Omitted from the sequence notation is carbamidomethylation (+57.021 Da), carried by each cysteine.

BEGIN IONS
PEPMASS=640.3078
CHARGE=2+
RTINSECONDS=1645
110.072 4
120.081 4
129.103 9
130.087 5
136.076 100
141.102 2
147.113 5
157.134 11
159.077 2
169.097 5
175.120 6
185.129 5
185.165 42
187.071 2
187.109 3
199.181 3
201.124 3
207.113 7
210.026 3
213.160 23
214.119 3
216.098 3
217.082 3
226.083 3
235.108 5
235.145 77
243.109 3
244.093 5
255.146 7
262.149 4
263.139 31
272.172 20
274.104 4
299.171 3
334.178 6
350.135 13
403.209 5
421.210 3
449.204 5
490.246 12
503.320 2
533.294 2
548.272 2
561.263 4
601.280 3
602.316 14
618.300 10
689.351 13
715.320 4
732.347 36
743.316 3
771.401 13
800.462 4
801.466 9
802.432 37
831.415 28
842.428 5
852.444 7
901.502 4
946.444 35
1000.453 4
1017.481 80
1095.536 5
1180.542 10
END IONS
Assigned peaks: 175.120 = y1 +R | 272.172 = y2 +P | 403.209 = y3 +M | 490.246 = y4 +S | 618.300 = y5 +Q | 732.347 = y6 +N | 831.415 = y7 +V | 946.444 = y8 +D | 1017.481 = y9 +A | 1180.542 = y10 +Y | 263.139 = b2 +VY | 334.178 = b3 +A | 449.204 = b4 +D | 548.272 = b5 +V | 255.146 = y2-NH3 | 601.280 = y5-NH3 | 715.320 = y6-NH3 | 1000.453 = y9-NH3 | 235.145 = a2 | 421.210 = a4 | 159.077 = int AD-CO | 187.071 = int AD | 207.113 = int YA-CO | 214.119 = int VN | 216.098 = int QS | 235.108 = int YA | 243.109 = int NQ | 350.135 = int YAD | 136.076 = immonium Y
Top candidate: VYADVNQSMPR
ID confidence: firm
PTMs: none | Calculated mass: 1278.6027 Da | Mass error: -1.3 ppm | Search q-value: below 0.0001 | Measured neutral mass: 1278.601 Da | Residues the ladder does not order: none
Probable second peptide in the scan: ALNEYADKLDK, charge 2, m/z 640.33; its peaks: 147.113 = y1 | 185.129 = b2 | 299.171 = b3 | 503.320 = y4 | 852.444 = y7 | 1095.536 = y9

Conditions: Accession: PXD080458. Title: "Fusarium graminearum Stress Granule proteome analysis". Organism: Fusarium graminearum. The study characterises heat shock-induced stress granule-like structures in the wheat pathogen Fusarium graminearum, using purification followed by RNA-seq and proteomics. Proteins in the stress granule-enriched fraction were compared with whole-cell lysate under heat shock to find putative stress granule components, such as the mRNA export factor FgYra1. Proteins were cut into peptides with trypsin. Note that the instrument was Q Exactive.